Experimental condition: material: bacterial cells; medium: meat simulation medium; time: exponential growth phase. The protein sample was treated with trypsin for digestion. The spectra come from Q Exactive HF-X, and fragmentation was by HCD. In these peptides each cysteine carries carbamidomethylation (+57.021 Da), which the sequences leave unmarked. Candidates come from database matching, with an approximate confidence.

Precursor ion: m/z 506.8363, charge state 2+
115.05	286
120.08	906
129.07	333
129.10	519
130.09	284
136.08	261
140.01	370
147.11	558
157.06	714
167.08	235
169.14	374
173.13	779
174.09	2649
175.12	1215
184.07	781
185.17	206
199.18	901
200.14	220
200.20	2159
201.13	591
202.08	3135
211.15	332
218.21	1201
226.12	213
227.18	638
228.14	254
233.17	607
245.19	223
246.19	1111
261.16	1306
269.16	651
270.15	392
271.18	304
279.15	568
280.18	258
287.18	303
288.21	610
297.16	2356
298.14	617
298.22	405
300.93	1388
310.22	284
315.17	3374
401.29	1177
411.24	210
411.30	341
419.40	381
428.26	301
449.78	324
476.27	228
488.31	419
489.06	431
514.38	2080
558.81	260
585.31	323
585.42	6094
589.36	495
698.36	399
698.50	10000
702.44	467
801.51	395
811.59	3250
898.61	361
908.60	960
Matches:
1. NSILALLIR 99%
Share of listed intensity explained: 65%; Cleavages seen: 7 of 8; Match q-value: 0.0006; Measured neutral mass: 1011.658 Da; Stretches of unproven order: N1-S2
Peak identities:
internal SI-CO: 173.13
a2: 174.09
y1: 175.12
b2-H2O: 184.07
internal IL-CO: 199.18
internal SI: 201.13
b2: 202.08
internal IL: 227.18
y2-NH3: 271.18
a3: 287.18
y2: 288.21
b3-H2O: 297.16
b3-NH3: 298.14
internal ILA: 298.22
b3: 315.17
y3: 401.29
internal ILAL: 411.30
y4: 514.38
y5: 585.42
y6: 698.50
y7: 811.59